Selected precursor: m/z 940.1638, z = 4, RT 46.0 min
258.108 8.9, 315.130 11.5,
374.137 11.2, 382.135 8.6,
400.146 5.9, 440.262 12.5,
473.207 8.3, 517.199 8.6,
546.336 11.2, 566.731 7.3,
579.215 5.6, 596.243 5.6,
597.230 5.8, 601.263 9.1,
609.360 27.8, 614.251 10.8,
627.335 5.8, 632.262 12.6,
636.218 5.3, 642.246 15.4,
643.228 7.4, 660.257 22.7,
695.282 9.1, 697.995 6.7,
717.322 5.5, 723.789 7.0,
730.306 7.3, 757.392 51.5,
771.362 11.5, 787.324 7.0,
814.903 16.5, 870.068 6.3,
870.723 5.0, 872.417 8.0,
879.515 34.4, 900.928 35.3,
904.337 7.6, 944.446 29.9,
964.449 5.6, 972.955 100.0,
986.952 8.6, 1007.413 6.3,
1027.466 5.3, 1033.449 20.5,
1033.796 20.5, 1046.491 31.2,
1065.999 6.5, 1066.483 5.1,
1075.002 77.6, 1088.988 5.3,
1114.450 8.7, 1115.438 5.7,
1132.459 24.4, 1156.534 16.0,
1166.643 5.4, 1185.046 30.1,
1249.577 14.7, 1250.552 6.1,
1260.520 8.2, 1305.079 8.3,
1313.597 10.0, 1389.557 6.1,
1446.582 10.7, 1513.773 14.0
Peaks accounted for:
972.96 y19^2
1075.00 y21^2
757.39 y14^2
900.93 y17^2
879.52 y8
1046.49 y20^2
1185.05 y23^2
944.45 y18^2
1132.46 b11
660.26 b7
814.90 y15^2
1156.53 y22^2
642.25 b7-H2O
1249.58 y24^2
1513.77 y14
632.26 a7
440.26 y8^2
315.13 internal QEG
771.36 y22^3
374.14 internal PM[Oxidation]E
546.34 y5
1446.58 b14
1313.60 y25^2
601.26 internal PM[Oxidation]EVQ
258.11 internal QE
1114.45 b11-H2O
473.21 internal PM[Oxidation]EV
1305.08 y25-NH3^2
1260.52 b12
872.42 y16^2
904.34 b9
643.23 b7-NH3
730.31 internal PM[Oxidation]EVQE
698.00 y20^3
1066.00 y21-H2O^2
1389.56 b13
400.15 b5-NH3
627.34 y12^2
1115.44 b11-NH3
964.45 y19-NH3^2
1066.48 y21-NH3^2
First choice: QGSGSS[Formyl]QPM[Oxidation]EVQEGYGFGSGDDPYSSAEPHVSGVKR
Confidence: 60%
Other contenders: [Formyl]-QGSGSSQPM[Oxidation]EVQEGYGFGSGDDPYSSAEPHVSGVKR 10%; QGSGS[Formyl]SQPM[Oxidation]EVQEGYGFGSGDDPYSSAEPHVSGVKR 5%; QGS[Formyl]GSSQPM[Oxidation]EVQEGYGFGSGDDPYSSAEPHVSGVKR 5%

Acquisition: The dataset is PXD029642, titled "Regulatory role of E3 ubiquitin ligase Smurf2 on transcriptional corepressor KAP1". Sample species: Homo sapiens. Sample details: strain: HEK293T; material: cells; genotype: FLAG-KAP1 overexpression. Cleavage enzyme: trypsin. Instrument used: Q Exactive. Fragmentation used: HCD.